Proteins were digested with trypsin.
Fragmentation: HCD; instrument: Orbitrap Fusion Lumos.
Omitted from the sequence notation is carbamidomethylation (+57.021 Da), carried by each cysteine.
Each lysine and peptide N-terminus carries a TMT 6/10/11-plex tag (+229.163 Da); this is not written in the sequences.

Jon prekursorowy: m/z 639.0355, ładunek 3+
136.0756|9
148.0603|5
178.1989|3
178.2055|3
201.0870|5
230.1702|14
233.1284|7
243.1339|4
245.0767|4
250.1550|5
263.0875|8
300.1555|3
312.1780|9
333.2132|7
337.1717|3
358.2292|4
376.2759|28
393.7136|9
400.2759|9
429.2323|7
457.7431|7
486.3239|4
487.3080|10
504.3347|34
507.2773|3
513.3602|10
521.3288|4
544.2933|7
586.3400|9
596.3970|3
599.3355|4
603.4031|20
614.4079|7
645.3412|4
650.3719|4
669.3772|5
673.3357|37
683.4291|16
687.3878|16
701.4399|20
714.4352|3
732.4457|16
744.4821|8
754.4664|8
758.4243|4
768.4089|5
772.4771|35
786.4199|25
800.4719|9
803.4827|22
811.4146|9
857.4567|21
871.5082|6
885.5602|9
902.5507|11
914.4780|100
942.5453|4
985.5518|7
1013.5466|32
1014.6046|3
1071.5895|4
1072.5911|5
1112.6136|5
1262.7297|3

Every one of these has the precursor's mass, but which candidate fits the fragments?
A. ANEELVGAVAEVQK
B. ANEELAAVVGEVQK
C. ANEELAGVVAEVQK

C; ANEELAGVVAEVQK.

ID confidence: 99%
Fragment assignments:
376.2759: y1
504.3347: y2
603.4031: y3
732.4457: y4
803.4827: y5
902.5507: y6
544.2933: b3
673.3357: b4
786.4199: b5
857.4567: b6
914.4780: b7
1013.5466: b8
1112.6136: b9
486.3239: y2-H2O
487.3080: y2-NH3
714.4352: y4-H2O
768.4089: b5-H2O
645.3412: a4
758.4243: a5
985.5518: a8
201.0870: internal AE
243.1339: internal EL
300.1555: internal VAE
230.1702: whole tag